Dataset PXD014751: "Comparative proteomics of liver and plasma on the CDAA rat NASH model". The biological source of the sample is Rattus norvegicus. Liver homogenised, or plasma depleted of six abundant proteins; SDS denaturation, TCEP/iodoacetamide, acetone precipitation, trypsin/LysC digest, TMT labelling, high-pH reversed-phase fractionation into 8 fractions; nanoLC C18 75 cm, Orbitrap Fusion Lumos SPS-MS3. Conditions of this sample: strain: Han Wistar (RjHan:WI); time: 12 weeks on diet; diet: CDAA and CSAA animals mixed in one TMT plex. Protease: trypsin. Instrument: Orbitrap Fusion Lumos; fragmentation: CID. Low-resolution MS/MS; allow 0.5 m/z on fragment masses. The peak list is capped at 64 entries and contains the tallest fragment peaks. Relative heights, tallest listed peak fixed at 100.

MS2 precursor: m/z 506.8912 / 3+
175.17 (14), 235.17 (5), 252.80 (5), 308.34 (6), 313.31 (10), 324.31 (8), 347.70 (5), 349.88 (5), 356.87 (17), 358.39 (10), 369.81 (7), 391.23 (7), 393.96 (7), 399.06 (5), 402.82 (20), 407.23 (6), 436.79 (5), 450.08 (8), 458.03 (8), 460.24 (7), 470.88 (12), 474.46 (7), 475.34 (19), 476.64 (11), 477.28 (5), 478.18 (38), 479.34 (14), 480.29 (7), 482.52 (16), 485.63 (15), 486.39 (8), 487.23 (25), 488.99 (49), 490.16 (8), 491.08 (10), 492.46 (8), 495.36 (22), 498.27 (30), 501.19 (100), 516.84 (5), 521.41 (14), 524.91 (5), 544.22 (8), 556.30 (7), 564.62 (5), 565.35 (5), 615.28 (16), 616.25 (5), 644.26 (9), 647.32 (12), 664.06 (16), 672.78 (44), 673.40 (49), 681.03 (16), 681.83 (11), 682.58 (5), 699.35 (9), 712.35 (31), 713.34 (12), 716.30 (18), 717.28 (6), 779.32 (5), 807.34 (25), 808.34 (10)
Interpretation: [TMT6plex]-QEC[Carbamidomethyl]C[Carbamidomethyl]PHSTDR
Reliability: 0.99
PTMs: a TMT 6/10/11-plex tag on the N-terminus, carbamidomethylation on C3 and carbamidomethylation on C4
Error: -2.4 ppm
Intensity explained: 44%
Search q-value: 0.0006
Neutral mass: 1517.652 Da
Order not shown by the fragments: Q1-E2, T8-D9
Assignments:
175.17 14 y(1)
235.17 5 n/a
252.80 5 n/a
308.34 6 y(5)++
313.31 10 n/a
324.31 8 n/a
347.70 5 n/a
349.88 5 n/a
356.87 17 y(6)++
358.39 10 n/a
369.81 7 n/a
391.23 7 y(3)
393.96 7 n/a
399.06 5 n/a
402.82 20 n/a
407.23 6 n/a
436.79 5 y(7)++
450.08 8 n/a
458.03 8 n/a
460.24 7 y(4)-H2O
470.88 12 n/a
474.46 7 n/a
475.34 19 n/a
476.64 11 n/a
477.28 5 n/a
478.18 38 y(4)
479.34 14 y(4) iso1
480.29 7 n/a
482.52 16 n/a
485.63 15 n/a
486.39 8 n/a
487.23 25 b(2)
488.99 49 n/a
490.16 8 n/a
491.08 10 n/a
492.46 8 n/a
495.36 22 n/a
498.27 30 n/a
501.19 100 parent-H2O+++
516.84 5 y(8)++
521.41 14 b(6)++
524.91 5 n/a
544.22 8 n/a
556.30 7 n/a
564.62 5 n/a
565.35 5 n/a
615.28 16 y(5) or b(8)++
616.25 5 n/a
644.26 9 n/a
647.32 12 b(3)
664.06 16 n/a
672.78 44 b(9)++
673.40 49 n/a
681.03 16 n/a
681.83 11 n/a
682.58 5 n/a
699.35 9 n/a
712.35 31 y(6)
713.34 12 y(6) iso1
716.30 18 n/a
717.28 6 n/a
779.32 5 a(4)
807.34 25 b(4)
808.34 10 b(4) iso1